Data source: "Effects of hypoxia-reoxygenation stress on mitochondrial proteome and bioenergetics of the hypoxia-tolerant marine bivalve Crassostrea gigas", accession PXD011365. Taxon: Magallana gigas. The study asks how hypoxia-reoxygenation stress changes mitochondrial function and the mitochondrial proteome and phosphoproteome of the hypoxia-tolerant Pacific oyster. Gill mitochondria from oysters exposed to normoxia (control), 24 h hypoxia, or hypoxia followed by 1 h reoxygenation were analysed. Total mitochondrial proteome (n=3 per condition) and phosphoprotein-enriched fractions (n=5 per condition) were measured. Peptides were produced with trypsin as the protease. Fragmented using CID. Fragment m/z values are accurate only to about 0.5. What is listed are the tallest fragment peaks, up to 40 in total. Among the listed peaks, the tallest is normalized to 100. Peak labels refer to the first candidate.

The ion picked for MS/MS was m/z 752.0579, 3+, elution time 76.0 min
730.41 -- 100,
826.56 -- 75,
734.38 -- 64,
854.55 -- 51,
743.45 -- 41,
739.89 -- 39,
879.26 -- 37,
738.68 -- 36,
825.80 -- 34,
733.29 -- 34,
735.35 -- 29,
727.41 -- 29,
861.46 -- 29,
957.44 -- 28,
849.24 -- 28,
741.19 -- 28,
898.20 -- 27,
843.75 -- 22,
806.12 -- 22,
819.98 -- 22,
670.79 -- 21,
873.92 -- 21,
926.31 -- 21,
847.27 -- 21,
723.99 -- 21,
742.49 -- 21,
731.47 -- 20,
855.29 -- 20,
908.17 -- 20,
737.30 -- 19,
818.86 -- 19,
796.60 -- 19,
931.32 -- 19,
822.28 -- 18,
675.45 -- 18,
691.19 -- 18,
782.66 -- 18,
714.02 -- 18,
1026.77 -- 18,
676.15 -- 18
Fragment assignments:
727.41,y13++
908.17,y16++
957.44,y17++ or b9
Leading candidate: NLIVLFTGVDQSANPYEAFR (confidence 0.60)
Precursor neutral mass: 2253.152 Da